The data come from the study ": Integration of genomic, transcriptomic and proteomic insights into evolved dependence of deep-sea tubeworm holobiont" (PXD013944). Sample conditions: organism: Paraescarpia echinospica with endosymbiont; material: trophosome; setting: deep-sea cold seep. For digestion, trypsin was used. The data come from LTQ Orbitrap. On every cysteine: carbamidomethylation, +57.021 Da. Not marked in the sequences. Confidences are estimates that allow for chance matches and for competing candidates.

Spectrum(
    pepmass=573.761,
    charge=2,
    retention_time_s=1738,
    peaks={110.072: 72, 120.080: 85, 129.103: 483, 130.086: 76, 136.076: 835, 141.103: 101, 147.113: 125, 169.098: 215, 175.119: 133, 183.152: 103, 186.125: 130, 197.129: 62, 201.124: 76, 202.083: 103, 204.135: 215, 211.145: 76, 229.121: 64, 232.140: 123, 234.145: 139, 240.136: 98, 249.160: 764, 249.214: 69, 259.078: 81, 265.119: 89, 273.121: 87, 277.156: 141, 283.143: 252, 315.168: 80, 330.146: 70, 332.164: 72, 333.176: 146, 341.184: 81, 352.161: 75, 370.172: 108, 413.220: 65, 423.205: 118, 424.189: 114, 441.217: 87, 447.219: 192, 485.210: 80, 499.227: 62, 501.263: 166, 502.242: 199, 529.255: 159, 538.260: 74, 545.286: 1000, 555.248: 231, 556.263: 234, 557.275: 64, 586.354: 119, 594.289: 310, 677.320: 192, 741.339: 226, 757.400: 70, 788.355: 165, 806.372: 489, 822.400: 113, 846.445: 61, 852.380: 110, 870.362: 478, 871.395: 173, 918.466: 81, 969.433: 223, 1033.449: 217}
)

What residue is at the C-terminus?
Lysine, symbol K.

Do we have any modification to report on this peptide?
Affirmative: oxidation on M4.

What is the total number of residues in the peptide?
It has 9 residues.

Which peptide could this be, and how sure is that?
LYEM(+15.99)FNEGK
Chance of being right: 0.99
Also possible: none

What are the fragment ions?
{"120.080": "imm. F", "129.103": "y1-H2O", "130.086": "y1-NH3", "136.076": "imm. Y", "147.113": "y1", "186.125": "y2-H2O", "204.135": "y2", "249.160": "a2", "277.156": "b2", "315.168": "y3-H2O", "333.176": "y3", "447.219": "y4", "594.289": "y5", "806.372": "y7-CH4SO", "870.362": "y7", "969.433": "y8-CH4SO", "1033.449": "y8"}

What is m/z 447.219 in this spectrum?
m/z 447.219 is identified as y4, representing the last 4 residues (NEGK), charge 1+.

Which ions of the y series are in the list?
y1, y2, y3, y4, y5, y7 and y8.

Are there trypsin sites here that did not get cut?
There are none.

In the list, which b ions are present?
b2.